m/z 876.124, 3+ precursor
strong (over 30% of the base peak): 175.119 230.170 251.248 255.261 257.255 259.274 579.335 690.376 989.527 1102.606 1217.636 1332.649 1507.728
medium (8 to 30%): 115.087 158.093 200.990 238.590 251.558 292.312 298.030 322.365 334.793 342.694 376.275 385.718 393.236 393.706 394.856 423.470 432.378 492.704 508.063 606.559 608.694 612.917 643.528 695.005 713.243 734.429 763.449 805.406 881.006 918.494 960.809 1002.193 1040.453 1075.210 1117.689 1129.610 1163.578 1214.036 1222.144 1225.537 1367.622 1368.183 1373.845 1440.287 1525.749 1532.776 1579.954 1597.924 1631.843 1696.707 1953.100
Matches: {"(tmt)-YVSPFRDSLDDLALDTTLAER": 0.99}
Mods: a TMT 6/10/11-plex tag on the N-terminus
Formula: C113[13C]4H185N28[15N]O39
Monoisotopic mass: 2625.3489 Da
Intensity explained: 40%
Bonds covered: 11 of 20
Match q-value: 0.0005
From protein: Uncharacterized protein (MGAL_10B077145, A0A8B6GH77)
Position in protein: 13-33
Organism: Mytilus galloprovincialis
Observed mass: 2625.350 Da
Explained peaks:
ion	m/z
y6	690.38
y10	1102.61
y9	989.53
y11	1217.64
cleaved tag	230.17
y1	175.12
b3	579.34
y12	1332.65
b11-NH3	1507.73
y14	1532.78
b1	393.24
y8	918.49
y7	805.41
y1-NH3	158.09

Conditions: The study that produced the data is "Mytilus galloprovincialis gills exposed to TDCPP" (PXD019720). The sample comes from Mytilus galloprovincialis. Conditions of this sample: run type: fraction series; material: gills; mixed conditions: control, solvent control (acetone) and TDCPP 10 µg/L at 7 and 28 days; extract: high pH reversed-phase peptide fraction; fraction: fraction 4. Enzyme used for proteolysis: trypsin. Tandem mass spectra were obtained on LTQ Orbitrap Elite.